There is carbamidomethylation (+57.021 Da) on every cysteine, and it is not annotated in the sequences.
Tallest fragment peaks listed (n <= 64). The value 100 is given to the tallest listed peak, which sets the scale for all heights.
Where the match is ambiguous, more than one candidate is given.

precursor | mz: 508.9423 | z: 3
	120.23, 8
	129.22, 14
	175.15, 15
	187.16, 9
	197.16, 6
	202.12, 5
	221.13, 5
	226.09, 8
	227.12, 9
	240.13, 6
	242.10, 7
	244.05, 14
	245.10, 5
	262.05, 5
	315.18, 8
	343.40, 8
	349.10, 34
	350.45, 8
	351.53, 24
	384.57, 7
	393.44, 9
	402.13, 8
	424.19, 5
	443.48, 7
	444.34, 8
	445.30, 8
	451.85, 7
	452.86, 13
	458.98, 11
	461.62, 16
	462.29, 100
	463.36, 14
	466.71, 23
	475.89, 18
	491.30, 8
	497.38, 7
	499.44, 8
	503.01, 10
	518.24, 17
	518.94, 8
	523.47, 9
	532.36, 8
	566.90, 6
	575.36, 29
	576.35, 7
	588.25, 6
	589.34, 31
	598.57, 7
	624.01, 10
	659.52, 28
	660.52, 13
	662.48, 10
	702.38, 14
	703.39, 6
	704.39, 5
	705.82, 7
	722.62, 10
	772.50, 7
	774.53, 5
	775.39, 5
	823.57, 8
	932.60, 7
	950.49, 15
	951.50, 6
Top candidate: SNKRTDTFILSSR [99%]
Mods: none; Share of listed intensity explained: 48%; Protein match: Large ribosomal subunit protein uL2 (rplB, A9W4Q4); Position in protein: 261-273; Taxon: Methylorubrum extorquens; Order not shown by the fragments: S1-N2, R4-D6
Annotated peaks: 462.29 y4; 349.10 y3; 575.36 y5; 466.71 b8-H2O++; 475.89 b8++; 950.49 b8; 175.15 y1; 463.36 y4 M+1; 702.38 b6; 503.01 p-H2O+++; 662.48 y11++; 523.47 b9-H2O++; 120.23 imm. F; 444.34 y4-H2O; 532.36 b9++; 823.57 y7; 402.13 b7++; 598.57 y10++; 576.35 y5 M+1; 951.50 b8 M+1; 703.39 b6 M+1; 262.05 y2; 202.12 b2

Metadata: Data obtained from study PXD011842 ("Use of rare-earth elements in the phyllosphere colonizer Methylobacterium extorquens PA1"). Material from Methylorubrum extorquens PA1 was analysed. Sample details: strain: PA1; material: bacterial cells. Digestion: trypsin. Instrument: Orbitrap Fusion (fragmentation by HCD). Low-resolution MS/MS; allow 0.5 m/z on fragment masses.